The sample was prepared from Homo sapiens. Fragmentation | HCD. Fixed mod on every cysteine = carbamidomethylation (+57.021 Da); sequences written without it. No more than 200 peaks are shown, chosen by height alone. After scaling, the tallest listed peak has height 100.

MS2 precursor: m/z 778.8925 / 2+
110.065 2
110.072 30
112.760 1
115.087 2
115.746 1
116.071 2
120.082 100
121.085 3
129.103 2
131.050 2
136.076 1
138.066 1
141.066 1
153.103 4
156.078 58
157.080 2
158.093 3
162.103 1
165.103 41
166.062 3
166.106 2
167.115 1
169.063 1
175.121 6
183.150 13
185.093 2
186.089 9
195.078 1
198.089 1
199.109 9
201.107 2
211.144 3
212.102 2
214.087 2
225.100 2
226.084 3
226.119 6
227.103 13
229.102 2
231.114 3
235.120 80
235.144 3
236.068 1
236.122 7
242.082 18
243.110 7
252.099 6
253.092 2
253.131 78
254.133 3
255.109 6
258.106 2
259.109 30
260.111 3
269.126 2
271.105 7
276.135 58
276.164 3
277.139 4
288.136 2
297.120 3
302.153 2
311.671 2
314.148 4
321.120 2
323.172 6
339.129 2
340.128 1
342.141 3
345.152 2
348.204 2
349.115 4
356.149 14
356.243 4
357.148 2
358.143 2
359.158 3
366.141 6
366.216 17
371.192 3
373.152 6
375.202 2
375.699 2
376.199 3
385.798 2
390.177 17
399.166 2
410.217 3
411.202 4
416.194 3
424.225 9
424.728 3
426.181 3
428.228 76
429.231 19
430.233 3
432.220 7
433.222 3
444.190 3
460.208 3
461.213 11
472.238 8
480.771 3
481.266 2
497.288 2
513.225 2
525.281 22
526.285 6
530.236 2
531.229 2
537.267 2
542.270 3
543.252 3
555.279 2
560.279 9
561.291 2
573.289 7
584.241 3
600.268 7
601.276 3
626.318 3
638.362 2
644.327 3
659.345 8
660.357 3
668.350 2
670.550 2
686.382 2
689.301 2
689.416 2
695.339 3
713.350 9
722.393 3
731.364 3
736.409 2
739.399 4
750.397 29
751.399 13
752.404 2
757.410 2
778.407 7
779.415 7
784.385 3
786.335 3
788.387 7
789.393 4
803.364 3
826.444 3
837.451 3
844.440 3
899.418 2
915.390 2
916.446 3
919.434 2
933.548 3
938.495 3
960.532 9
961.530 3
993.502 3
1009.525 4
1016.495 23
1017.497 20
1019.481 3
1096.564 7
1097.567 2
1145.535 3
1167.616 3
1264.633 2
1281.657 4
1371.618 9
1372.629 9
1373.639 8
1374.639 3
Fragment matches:
* 120.082 = immonium F
* 235.120 = y2-H2O
* 253.131 = y2
* 156.078 = y1
* 276.135 = b2
* 110.072 = immonium H
* 259.109 = b2-NH3
* 366.216 = y3
* 390.177 = b3
* 183.150 = int. IP-CO
* 461.213 = b4
* 186.089 = int. NA
* 243.110 = int. QN
* 1096.564 = y10
* 236.122 = y2-H2O isotope
* 373.152 = b3-NH3
* 277.139 = b2 isotope
* 1009.525 = y9
* 1281.657 = y12
* 314.148 = int. QNA
* 837.451 = y7
* 158.093 = int. NA-CO
* 211.144 = int. IP
* 460.208 = int. TTQE
* 444.190 = b4-NH3
* 359.158 = int. TQE
* 254.133 = y2 isotope
* 121.085 = immonium F isotope
* 938.495 = y8
* 371.192 = int. QEI
* 803.364 = b8-H2O
* 410.217 = y7-H2O^2+
* 260.111 = b2-NH3 isotope
* 1167.616 = y11
* 433.222 = a4
* 1097.567 = y10 isotope
* 1264.633 = y12-NH3
* 531.229 = b5-NH3
* 348.204 = y3-H2O
* 157.080 = y1 isotope
* 736.409 = y6
* 530.236 = b5-H2O
* 138.066 = y1-H2O
Leading candidate: FQNASATTQEIIPH 0.99
Calculated mass: 1555.7631 Da; Precursor error: +4.7 ppm; Residues whose order the peaks leave open: F1-Q2, Q9-I11